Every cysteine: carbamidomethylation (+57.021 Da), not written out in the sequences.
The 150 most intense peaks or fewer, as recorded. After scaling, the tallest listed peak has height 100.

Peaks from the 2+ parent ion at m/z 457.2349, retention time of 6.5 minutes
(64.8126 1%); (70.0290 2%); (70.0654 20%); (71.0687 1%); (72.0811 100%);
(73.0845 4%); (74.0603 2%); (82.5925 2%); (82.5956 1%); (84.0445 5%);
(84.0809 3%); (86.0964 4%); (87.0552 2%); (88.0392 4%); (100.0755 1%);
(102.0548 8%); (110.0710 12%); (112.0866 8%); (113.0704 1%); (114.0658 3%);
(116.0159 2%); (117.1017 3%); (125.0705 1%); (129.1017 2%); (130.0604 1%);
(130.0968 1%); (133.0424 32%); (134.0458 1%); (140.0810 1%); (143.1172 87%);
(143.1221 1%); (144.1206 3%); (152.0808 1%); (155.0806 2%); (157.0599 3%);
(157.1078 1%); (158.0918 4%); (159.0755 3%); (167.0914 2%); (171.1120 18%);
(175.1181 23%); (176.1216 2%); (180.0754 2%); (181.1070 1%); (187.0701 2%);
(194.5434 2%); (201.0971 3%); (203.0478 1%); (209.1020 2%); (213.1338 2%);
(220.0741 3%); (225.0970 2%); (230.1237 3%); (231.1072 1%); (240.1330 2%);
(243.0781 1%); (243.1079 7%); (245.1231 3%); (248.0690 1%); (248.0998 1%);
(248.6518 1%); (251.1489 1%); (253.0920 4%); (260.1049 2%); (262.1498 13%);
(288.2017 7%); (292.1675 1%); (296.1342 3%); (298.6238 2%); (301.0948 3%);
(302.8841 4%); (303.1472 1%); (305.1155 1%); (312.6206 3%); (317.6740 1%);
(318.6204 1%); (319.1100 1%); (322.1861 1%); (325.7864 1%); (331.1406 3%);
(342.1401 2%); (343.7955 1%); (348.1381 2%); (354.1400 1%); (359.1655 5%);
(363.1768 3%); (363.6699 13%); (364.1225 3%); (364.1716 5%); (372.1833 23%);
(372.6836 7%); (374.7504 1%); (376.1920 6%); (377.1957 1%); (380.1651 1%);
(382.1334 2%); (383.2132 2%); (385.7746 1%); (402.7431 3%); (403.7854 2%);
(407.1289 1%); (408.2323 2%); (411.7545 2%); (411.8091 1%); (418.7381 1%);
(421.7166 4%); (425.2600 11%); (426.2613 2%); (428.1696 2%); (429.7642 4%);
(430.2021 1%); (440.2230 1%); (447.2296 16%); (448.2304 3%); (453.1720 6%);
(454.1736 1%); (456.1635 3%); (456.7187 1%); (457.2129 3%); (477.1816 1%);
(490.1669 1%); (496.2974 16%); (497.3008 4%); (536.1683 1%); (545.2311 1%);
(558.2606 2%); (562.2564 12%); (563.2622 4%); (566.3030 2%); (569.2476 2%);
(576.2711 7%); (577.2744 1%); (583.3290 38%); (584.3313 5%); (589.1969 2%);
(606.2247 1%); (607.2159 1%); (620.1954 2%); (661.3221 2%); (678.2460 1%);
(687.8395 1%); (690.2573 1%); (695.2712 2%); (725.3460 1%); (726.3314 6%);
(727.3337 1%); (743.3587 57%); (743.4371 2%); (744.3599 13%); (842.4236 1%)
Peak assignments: 175.1181 is y1 +R | 288.2017 is y2 +L | 425.2600 is y3 +H | 496.2974 is y4 +A | 248.6518 is y4++ | 583.3290 is y5 +S | 292.1675 is y5++ | 743.3587 is y6 +C | 372.1833 is y6++ | 842.4236 is y7 +V | 421.7166 is y7++ | 171.1120 is b2 +AV | 331.1406 is b3 +C | 157.1078 is y1-H2O | 158.0918 is y1-NH3 | 408.2323 is y3-NH3 | 566.3030 is y5-NH3 | 725.3460 is y6-H2O | 726.3314 is y6-NH3 | 363.1768 is y6-H2O++ | 363.6699 is y6-NH3++ | 143.1172 is a2 | 303.1472 is a3 | 159.0755 is SA internal | 181.1070 is AH-CO internal | 209.1020 is AH internal | 220.0741 is CS-CO internal | 248.0690 is CS internal | 251.1489 is HL internal | 260.1049 is VC internal | 296.1342 is SAH internal | 322.1861 is AHL internal | 456.1635 is CSAH internal | 72.0811 is imm V | 86.0964 is imm L/I | 110.0710 is imm H | 112.0866 is imm R-NH3 | 133.0424 is imm C(cam) | 73.0845 is imm V isotope | 134.0458 is imm C(cam) isotope | 144.1206 is a2 isotope | 176.1216 is y1 isotope | 364.1716 is y6-NH3++ isotope | 372.6836 is y6++ isotope | 426.2613 is y3 isotope | 497.3008 is y4 isotope | 584.3313 is y5 isotope | 727.3337 is y6-NH3 isotope | 744.3599 is y6 isotope
Candidate sequences:
1. AVCSAHLR (almost certain, 99%)
Formula: C37H64N14O11S
Calculated mass: 912.4600 Da
Precursor mass error: -5.2 ppm
Explained intensity: 67%
Cleavages seen: 7 of 7
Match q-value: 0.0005
Protein: Titin (Ttn, A2ASS6)
Stretches of unproven order: none

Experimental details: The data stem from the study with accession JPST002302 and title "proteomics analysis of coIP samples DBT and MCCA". Source species: Mus musculus. Conditions of this sample: genotype: wild type; treatment: anti-DBT antibody pull-down. Protease used: trypsin. Spectra were recorded on Q Exactive using HCD fragmentation.